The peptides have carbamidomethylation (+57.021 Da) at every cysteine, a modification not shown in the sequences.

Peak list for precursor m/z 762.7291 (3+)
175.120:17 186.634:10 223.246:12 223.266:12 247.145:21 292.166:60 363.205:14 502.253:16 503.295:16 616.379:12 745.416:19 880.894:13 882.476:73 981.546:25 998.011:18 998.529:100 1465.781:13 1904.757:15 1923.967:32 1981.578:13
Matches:
* YKATDELAQGEVVHEIAKER, probability 90%
PTMs: none
Intensity explained: 58%
Source protein: Putative dihydroorotate dehydrogenase (NVIE_028390, A0A060HNR5)
Organism: Nitrososphaera viennensis
Neutral mass: 2285.165 Da
Annotated peaks:
175.120 → y1
503.295 → y4
616.379 → y5
745.416 → y6
882.476 → y7
981.546 → y8
1465.781 → y13
1923.967 → y17
998.011 → y18^2
292.166 → b2
363.205 → b3

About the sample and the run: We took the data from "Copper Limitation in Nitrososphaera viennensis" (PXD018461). The material is from Nitrososphaera viennensis EN76. The sample: strain: EN76; material: cells; treatment: copper limitation (TETA chelator); time: 13 days; extract: TRIzol protein extract. Digested with trypsin. The data come from Q Exactive Plus. Peaks come from MaxQuant's processed lists, in which most multiply charged fragments are given as 1+.